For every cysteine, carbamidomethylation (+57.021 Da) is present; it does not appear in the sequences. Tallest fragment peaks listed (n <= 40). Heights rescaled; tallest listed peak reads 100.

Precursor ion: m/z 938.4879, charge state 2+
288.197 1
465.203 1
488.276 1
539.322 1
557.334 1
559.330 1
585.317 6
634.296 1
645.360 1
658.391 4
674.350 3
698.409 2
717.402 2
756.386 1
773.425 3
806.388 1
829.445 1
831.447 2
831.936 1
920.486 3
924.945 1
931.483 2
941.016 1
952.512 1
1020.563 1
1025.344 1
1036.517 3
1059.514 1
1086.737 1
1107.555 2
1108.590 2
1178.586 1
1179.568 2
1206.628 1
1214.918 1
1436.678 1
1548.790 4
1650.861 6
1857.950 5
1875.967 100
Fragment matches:
* 288.20 = y2+
* 488.28 = y4+
* 658.39 = y6+
* 773.43 = y7+
* 920.49 = y8+
* 1178.59 = y10+
* 1548.79 = y13+
* 831.45 = y14++
* 585.32 = b5+
* 698.41 = b6+
* 756.39 = y7-NH3+
* 557.33 = a5+
* 1875.97 = p+
Interpretation: DVIKEIEEFDGLEALR
Certainty: 0.99
Precursor error: -0.7 ppm
Cleavages seen: 9 of 15
Residues the ladder does not order: D1-V2, K4-E5, G11-L12, E13-A14, L15-R16

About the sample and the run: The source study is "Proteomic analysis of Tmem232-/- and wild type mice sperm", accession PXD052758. Source organism: Mus musculus. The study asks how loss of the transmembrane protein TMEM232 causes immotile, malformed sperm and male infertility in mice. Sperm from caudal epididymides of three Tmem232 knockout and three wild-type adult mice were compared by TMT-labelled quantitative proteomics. Sample details: material: sperm from caudal epididymis; time: 8 weeks old; multiplexed genotypes: Tmem232 knockout and wild type. Protein cleavage by trypsin. These spectra were measured on timsTOF Pro. Peaks come from MaxQuant's processed lists, in which most multiply charged fragments are given as 1+.